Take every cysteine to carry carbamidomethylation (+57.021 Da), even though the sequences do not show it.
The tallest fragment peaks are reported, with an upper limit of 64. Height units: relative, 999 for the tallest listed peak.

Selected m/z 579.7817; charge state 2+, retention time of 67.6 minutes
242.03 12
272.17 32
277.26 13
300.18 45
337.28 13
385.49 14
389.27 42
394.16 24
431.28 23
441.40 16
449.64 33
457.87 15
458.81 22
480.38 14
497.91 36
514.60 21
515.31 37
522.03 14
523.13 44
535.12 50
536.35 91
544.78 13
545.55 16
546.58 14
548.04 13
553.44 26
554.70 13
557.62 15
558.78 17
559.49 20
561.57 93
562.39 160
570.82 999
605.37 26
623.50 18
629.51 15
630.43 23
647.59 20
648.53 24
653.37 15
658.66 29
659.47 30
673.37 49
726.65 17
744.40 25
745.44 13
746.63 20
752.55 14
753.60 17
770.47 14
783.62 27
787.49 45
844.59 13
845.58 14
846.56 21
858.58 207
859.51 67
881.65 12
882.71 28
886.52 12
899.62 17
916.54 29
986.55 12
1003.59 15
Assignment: ELENHFFGR(+10)
ID confidence: confident
Mods: a heavy SILAC label on R9
Chemical formula: C46[13C]6H73N11[15N]4O15
Theoretical neutral mass: 1157.5493 Da
Precursor mass error: -0.4 ppm
Intensity explained: 46%
Protein: Alpha-acetolactate synthase (alsS, A0A0H3KI69)
Taxon: Staphylococcus aureus
Neutral mass: 1157.549 Da
Residues whose order the peaks leave open: F7-R9
Assigned peaks:
389.27 y3
536.35 y4
673.37 y5
787.49 y6
916.54 y7
458.81 y7++
515.31 y8++
605.37 b5-H2O
570.82 precursor-H2O++

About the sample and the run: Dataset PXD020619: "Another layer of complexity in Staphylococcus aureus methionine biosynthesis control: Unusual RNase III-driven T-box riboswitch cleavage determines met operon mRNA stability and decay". The analysed material came from Staphylococcus aureus subsp. aureus str. Newman. The sample was digested using trypsin. The method of fragmentation was CID. Low-resolution MS/MS; allow 0.5 m/z on fragment masses.